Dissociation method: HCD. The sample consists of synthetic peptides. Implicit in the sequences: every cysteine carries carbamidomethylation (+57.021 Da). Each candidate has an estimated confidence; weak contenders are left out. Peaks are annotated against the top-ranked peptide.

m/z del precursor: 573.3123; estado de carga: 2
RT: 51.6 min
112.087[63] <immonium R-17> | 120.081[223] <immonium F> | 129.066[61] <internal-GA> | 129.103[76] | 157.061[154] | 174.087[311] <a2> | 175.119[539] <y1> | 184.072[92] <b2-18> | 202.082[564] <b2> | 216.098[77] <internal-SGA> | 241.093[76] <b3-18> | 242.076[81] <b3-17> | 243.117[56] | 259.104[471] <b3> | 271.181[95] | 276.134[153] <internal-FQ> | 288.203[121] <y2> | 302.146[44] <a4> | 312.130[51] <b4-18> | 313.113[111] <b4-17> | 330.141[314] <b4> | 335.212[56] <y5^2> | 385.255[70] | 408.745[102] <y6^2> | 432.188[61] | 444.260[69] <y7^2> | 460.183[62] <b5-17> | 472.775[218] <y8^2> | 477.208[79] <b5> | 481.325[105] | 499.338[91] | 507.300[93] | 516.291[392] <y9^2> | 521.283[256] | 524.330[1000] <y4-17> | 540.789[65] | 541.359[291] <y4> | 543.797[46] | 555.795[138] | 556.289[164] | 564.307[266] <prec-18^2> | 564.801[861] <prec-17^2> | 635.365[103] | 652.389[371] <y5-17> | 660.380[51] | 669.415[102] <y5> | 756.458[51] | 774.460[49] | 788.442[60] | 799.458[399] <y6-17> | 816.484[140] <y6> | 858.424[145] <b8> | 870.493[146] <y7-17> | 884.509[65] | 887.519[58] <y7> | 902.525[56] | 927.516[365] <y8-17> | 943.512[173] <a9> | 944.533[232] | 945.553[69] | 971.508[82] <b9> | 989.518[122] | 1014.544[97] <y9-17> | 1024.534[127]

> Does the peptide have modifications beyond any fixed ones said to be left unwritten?
None.

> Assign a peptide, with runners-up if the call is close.
NSGAFQPRLR - 99%